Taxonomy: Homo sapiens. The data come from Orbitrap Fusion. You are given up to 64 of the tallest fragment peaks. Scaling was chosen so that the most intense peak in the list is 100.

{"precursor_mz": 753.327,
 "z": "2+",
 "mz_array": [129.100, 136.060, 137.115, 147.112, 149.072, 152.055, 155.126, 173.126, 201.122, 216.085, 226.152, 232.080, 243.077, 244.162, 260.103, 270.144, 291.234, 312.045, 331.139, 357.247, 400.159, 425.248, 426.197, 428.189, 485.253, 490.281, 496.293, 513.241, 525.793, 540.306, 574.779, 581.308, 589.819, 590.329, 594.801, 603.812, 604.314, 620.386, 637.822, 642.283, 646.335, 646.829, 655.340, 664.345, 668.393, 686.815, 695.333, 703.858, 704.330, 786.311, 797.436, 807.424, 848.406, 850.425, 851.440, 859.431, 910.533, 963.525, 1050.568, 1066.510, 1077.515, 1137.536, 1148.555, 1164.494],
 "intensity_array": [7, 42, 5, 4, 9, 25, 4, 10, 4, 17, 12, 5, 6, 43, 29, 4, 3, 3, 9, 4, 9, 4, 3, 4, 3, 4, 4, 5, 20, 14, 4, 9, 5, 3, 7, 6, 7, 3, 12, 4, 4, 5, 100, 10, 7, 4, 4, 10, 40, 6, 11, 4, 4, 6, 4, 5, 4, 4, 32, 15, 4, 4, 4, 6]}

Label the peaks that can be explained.
147.112  y1
244.162  y2
357.247  y3
260.103  b2
331.139  b3
129.100  y1-H2O
226.152  y2-H2O
540.306  y6-H3PO4
797.436  y8-H3PO4
910.533  y9-H3PO4
1077.515  y10-H3PO4
1148.555  y11-H3PO4
574.779  y11-H3PO4(2+)
243.077  b2-NH3
400.159  b4-H3PO4
513.241  b5-H3PO4
642.283  b6-H3PO4
1164.494  b11-H3PO4
704.330  prec-H3PO4(2+)

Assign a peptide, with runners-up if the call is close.
MQAS[Phospho]IEKGGS[Phospho]LPK
P(correct): 99%

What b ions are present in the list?
b2 and b3.

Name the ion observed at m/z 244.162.
m/z 244.162, ion y2, the last 2 residues (PK), charge 1+.

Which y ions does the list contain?
y1, y2 and y3.